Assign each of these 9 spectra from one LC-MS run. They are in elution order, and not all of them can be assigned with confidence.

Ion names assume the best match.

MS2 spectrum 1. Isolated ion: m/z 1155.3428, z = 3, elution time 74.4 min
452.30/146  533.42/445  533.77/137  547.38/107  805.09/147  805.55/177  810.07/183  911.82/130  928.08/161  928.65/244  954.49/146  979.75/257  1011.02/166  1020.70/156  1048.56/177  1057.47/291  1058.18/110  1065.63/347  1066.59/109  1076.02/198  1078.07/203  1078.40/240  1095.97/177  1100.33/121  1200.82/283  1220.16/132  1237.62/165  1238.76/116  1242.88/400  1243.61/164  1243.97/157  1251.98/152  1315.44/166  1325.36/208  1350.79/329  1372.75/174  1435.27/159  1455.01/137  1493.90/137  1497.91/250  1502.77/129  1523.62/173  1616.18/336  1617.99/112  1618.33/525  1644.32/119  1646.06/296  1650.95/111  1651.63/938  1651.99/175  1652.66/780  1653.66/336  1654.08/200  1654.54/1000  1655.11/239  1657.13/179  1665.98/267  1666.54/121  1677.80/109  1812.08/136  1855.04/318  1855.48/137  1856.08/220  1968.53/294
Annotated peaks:
| m/z | ion |
|---|---|
| 1065.63 | y(6) |
| 533.42 | y(6)²⁺ |
| 1237.62 | y(8) +GD |
| 1350.79 | y(9) +L |
| 1497.91 | y(10) +F |
| 1242.88 | y(16)²⁺ |
| 1011.02 | y(18)³⁺ +LK[TMTpro] |
| 547.38 | b(2) +[TMTpro]-EL |
| 979.75 | b(3) +K[TMTpro] |
| 805.55 | b(6)²⁺ +PTK[TMTpro] |
| 1057.47 | b(10)²⁺ |
| 1066.59 | y(6) M+1 |
| 1238.76 | y(8) M+1 |
Possible peptides:
#1 [TMTpro]-ELK[TMTpro]PTK[TMTpro]PMQFLGDEETVRK[TMTpro] via the M+1 peak 55%
#2 [TMTpro]-ELK[TMTpro]PTK[TMTpro]PMQ[Deamidated]FLGDEETVRK[TMTpro] 5%
Either deamidation, or the instrument picked a heavier isotope.

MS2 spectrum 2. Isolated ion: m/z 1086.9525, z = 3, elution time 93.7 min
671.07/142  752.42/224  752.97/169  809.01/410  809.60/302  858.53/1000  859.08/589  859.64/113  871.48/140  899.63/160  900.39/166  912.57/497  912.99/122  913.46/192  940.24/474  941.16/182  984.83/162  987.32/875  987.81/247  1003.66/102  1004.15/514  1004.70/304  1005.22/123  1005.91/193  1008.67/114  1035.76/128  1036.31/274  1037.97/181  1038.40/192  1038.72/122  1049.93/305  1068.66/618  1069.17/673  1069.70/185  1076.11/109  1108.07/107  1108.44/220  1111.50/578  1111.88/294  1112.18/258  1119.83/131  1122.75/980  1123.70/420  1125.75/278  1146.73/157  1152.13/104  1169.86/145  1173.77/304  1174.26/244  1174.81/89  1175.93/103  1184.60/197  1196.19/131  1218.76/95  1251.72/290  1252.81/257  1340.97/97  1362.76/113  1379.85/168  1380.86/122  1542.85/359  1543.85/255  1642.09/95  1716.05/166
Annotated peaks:
| m/z | ion |
|---|---|
| 912.57 | y(8) |
| 1122.75 | y(10) +PI |
| 1251.72 | y(11) +E |
| 1379.85 | y(12) +Q |
| 1542.85 | y(13) +Y |
| 1340.97 | b(6) |
| 671.07 | b(6)²⁺ |
| 752.42 | b(7)²⁺ +Y |
| 809.01 | b(8)²⁺ +L |
| 1716.05 | b(9) +V |
| 858.53 | b(9)²⁺ |
| 940.24 | b(10)²⁺ +Y |
| 1004.15 | b(11)²⁺ +Q |
| 1068.66 | b(12)²⁺ +E |
| 1173.77 | b(14)²⁺ +PI |
| 1362.76 | y(12)-NH3 |
| 1123.70 | y(10) M+1 |
| 1252.81 | y(11) M+1 |
| 1380.86 | y(12) M+1 |
| 1543.85 | y(13) M+1 |
Possible peptides:
#1 [TMTpro]-K[TMTpro]LAQQYYLVYQEPIPTAQLVQR via the M+1 peak 75%
#2 [TMTpro]-K[TMTpro]LAQQYYLVYQ[Deamidated]EPIPTAQLVQR 5%
Either deamidation, or the instrument picked a heavier isotope.

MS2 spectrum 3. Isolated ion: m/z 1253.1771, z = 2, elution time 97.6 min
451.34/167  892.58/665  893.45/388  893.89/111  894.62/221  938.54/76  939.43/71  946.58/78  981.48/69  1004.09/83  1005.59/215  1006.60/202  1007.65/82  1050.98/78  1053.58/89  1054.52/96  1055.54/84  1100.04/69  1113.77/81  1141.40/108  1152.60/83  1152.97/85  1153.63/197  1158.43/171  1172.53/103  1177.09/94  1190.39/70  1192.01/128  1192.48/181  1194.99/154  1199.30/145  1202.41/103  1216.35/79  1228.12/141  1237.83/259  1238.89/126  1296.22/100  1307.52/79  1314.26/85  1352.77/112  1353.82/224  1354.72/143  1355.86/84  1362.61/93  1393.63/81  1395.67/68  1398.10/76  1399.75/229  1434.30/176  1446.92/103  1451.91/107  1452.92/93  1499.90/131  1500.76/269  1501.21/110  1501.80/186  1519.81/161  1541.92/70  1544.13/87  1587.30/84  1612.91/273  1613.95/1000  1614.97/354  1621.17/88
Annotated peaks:
| m/z | ion |
|---|---|
| 451.34 | y(1) +K[TMTpro] |
| 892.58 | y(5) |
| 1005.59 | y(6) +L |
| 1152.60 | y(7) +F |
| 1451.91 | y(10) +SIV |
| 1054.52 | b(7) |
| 1353.82 | b(10) +SIV |
| 1500.76 | b(11) +F |
| 1613.95 | b(12) +L |
| 893.45 | y(5) M+1 |
| 1354.72 | b(10) M+1 |
| 1452.92 | y(10) M+1 |
| 1614.97 | b(12) M+1 |
Possible peptides:
#1 [TMTpro]-AQ[Deamidated]GFTEDSIVFLPQTDK[TMTpro] 35%
#2 [TMTpro]-AQGFTEDSIVFLPQTDK[TMTpro] via the M+1 peak 30%

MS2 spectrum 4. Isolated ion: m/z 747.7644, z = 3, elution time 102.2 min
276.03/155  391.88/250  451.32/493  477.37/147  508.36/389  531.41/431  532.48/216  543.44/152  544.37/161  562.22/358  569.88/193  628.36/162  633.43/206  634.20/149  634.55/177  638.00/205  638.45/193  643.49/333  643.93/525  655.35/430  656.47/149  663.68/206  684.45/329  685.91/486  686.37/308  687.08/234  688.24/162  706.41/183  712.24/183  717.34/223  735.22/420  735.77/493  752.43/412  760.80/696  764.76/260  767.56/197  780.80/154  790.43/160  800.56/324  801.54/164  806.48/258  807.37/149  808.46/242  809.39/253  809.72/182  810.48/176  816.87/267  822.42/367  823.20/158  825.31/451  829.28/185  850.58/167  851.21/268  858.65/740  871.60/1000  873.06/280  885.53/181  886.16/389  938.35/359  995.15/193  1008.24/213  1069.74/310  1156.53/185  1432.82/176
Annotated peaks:
| m/z | ion |
|---|---|
| 451.32 | y(1) +K[TMTpro] |
| 508.36 | y(2) +G |
| 655.35 | y(3) +F |
| 752.43 | y(4) +P |
| 809.39 | y(5) +G |
| 938.35 | y(6) +E |
| 543.44 | y(7)²⁺ +F |
| 685.91 | y(10)²⁺ +PTS |
| 531.41 | b(2) +[TMTpro]-LL |
| 800.56 | b(5) +PAT |
| 871.60 | b(6) +A |
| 1069.74 | b(8) +PT |
| 1432.82 | b(11) +SFE |
| 717.34 | b(11)²⁺ |
| 638.45 | y(3)-NH3 |
| 569.88 | b(9)-H2O²⁺ |
| 643.49 | b(10)-H2O²⁺ |
| 858.65 | b(14)-H2O²⁺ |
| 628.36 | b(3) or y(9)-H2O²⁺ |
| 656.47 | y(3) M+1 |
| 801.54 | b(5) M+1 |
Possible peptides:
#1 [TMTpro]-LLPATAPTSFEGPFGK[TMTpro] 99%
Calculated mass: 2240.2702 Da
Bonds covered: 11 of 15
Protein: Arrestin domain-containing protein 1 (ARRDC1, H9ZFD9)
Species: Macaca mulatta
Order not shown by the fragments: L1-L2, P3-T5, P7-T8

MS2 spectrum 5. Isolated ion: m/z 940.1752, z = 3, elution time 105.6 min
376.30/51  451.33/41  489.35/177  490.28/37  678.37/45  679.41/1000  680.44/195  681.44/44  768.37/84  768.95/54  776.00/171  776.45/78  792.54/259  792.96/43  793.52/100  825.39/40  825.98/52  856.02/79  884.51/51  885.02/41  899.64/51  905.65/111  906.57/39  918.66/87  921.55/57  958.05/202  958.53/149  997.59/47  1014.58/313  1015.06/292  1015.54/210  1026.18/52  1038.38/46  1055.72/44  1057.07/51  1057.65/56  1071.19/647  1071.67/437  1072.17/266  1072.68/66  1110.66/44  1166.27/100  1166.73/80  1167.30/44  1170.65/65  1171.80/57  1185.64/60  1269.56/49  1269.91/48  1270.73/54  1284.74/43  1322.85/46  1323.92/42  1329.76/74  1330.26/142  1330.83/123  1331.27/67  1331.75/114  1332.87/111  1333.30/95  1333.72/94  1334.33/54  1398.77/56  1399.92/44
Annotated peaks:
| m/z | ion |
|---|---|
| 451.33 | y(1) +K[TMTpro] |
| 679.41 | y(3) +VE |
| 921.55 | y(5) +EL |
| 678.37 | b(3) +[TMTpro]-FII |
| 1269.56 | b(8) |
| 884.51 | b(14)²⁺ |
| 792.54 | y(4) or b(12)²⁺ |
| 680.44 | y(3) M+1 |
Possible peptides:
#1 [TMTpro]-FIIEGM[Oxidation]EEAGSVALEELVEK[TMTpro] via the M+1 peak 75%

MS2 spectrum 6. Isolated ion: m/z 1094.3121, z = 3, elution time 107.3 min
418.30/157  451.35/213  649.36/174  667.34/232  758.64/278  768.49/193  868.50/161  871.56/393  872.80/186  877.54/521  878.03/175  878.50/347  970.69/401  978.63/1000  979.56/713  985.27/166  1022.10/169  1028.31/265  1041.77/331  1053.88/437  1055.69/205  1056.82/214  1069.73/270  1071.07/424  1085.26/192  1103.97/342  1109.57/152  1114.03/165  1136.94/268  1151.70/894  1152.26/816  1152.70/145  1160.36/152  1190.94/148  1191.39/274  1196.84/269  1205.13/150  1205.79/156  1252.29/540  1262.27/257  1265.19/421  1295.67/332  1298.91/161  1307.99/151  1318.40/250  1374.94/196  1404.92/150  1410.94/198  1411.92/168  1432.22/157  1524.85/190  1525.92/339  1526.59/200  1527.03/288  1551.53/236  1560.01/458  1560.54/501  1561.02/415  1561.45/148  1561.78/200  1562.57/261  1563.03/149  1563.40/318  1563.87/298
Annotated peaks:
| m/z | ion |
|---|---|
| 451.35 | y(1) +K[TMTpro] |
| 667.34 | y(3) +SE |
| 768.49 | y(4) +T |
| 978.63 | y(6) +PI |
| 1410.94 | y(7) +K[TMTpro] |
| 1524.85 | y(8) +N |
| 877.54 | y(10)²⁺ +TQ |
| 1055.69 | y(14)²⁺ |
| 1205.13 | y(17)²⁺ +VAE |
| 1318.40 | y(19)²⁺ +II |
| 1374.94 | y(20)²⁺ +I |
| 1432.22 | y(21)²⁺ +N |
| 418.30 | b(1) +[TMTpro]-L |
| 758.64 | b(4) +NII |
| 871.56 | b(5) +I |
| 970.69 | b(6) +V |
| 1041.77 | b(7) +A |
| 1151.70 | b(16)²⁺ |
| 1191.39 | b(17)-H2O²⁺ |
| 979.56 | y(6) M+1 |
Possible peptides:
#1 [TMTpro]-LNIIIVAEGAIDTQNK[TMTpro]PITSEK[TMTpro] via the M+1 peak 40%
#2 [TMTpro]-LNIIIVAEGAIDTQN[Deamidated]K[TMTpro]PITSEK[TMTpro] 40%
#3 [TMTpro]-LNIIIVAEGAIDTQ[Deamidated]NK[TMTpro]PITSEK[TMTpro] 10%
Protein: ATP-dependent 6-phosphofructokinase (PFKP, A0A1D5RKW8)
Species: Macaca mulatta

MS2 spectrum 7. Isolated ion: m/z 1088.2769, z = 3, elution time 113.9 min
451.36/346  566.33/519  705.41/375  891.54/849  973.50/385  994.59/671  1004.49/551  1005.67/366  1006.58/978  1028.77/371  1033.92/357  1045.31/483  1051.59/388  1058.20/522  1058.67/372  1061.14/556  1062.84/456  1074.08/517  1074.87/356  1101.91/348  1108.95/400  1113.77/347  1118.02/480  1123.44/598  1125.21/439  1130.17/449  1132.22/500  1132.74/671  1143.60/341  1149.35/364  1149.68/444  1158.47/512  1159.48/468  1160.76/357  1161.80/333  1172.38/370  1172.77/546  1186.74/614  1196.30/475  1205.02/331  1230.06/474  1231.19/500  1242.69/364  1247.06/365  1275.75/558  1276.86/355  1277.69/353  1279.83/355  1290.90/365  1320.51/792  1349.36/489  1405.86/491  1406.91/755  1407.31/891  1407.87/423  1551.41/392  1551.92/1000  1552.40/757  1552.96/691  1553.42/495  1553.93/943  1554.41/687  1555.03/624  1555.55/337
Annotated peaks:
| m/z | ion |
|---|---|
| 451.36 | y(1) +K[TMTpro] |
| 566.33 | y(2) +D |
| 1113.77 | y(4) +K[TMTpro]D |
| 1242.69 | y(5) +E |
| 1405.86 | y(6) +Y |
| 994.59 | y(12)²⁺ |
| 1101.91 | y(14)²⁺ +VD |
| 1130.17 | y(15)²⁺ +G |
| 1186.74 | y(16)²⁺ +L |
| 1279.83 | y(17)²⁺ +W |
| 705.41 | b(4) |
| 891.54 | b(5) +W |
| 1004.49 | b(6) +L |
| 1160.76 | b(8) +GV |
| 1275.75 | b(9) +D |
| 1349.36 | b(19)²⁺ |
| 1406.91 | b(20)²⁺ +D |
| 1005.67 | b(6) M+1 |
| 1276.86 | b(9) M+1 |
Possible peptides:
#1 [TMTpro]-GTELWLGVDALGLN[Deamidated]IYEK[TMTpro]DDK[TMTpro] 75%

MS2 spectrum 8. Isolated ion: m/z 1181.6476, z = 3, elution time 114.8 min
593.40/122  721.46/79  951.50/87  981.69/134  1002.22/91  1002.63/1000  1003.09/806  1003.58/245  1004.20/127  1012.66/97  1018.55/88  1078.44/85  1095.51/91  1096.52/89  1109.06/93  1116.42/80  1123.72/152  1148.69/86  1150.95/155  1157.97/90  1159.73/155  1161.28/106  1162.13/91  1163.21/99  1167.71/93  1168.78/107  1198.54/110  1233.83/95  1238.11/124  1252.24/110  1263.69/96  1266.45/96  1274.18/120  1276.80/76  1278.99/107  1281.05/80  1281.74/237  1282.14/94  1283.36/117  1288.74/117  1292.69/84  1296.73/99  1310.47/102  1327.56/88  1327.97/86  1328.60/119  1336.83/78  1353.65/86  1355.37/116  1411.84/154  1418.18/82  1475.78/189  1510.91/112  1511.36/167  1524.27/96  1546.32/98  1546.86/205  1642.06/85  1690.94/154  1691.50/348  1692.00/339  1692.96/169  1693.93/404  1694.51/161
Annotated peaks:
| m/z | ion |
|---|---|
| 593.40 | y(3) +AAK[TMTpro] |
| 721.46 | y(4) +Q |
| 981.69 | y(6) +FL |
| 1167.71 | y(7) +W |
| 1296.73 | y(8) +E |
| 951.50 | y(11)²⁺ +TAK[TMTpro] |
| 1109.06 | y(14)²⁺ +N[Deamidated]AE |
| 1266.45 | y(17)²⁺ +TIT |
| 1012.66 | b(6) |
| 1327.56 | b(9) +TIT |
| 1281.74 | b(17)²⁺ |
| 1355.37 | b(18)²⁺ +F |
| 1411.84 | b(19)²⁺ +L |
| 1475.78 | b(20)²⁺ +Q |
| 1511.36 | b(21)²⁺ +A |
| 1546.86 | b(22)²⁺ +A |
| 1095.51 | b(7)-H2O |
Possible peptides:
#1 [TMTpro]-TFTTQETITN[Deamidated]AETAK[TMTpro]EWFLQAAK[TMTpro] 55%

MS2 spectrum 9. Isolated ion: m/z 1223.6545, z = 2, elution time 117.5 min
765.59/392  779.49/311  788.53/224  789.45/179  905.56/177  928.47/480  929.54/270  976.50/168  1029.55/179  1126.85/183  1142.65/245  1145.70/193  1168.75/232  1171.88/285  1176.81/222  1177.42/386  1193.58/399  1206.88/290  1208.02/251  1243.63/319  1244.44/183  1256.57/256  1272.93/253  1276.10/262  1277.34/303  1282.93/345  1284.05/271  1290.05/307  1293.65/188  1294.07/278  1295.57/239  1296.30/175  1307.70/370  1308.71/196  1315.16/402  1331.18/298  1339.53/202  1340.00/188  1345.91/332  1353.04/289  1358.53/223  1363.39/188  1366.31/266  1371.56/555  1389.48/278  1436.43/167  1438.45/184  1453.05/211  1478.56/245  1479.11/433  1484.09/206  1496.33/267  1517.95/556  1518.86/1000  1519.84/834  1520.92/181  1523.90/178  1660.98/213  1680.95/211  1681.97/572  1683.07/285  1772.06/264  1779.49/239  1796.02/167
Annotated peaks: no assignments
Possible peptides: unknown

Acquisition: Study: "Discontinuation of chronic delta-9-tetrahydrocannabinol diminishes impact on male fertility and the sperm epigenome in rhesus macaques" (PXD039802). The material is from Macaca mulatta. Adult male rhesus macaques consumed daily THC edibles with stepwise dose increases, then stopped THC; each animal served as its own control. Seminal fluid was sampled before THC, at moderate and heavy THC doses, and after discontinuation, and compared by TMT quantitative proteomics. Conditions of this sample: run type: fraction series; material: seminal fluid; mixed conditions: pre-THC, moderate THC, heavy THC and post-discontinuation samples plus pooled reference. Protein cleavage by trypsin. Instrument: Orbitrap Fusion. Fragment masses are of low resolution, good to about 0.5 m/z.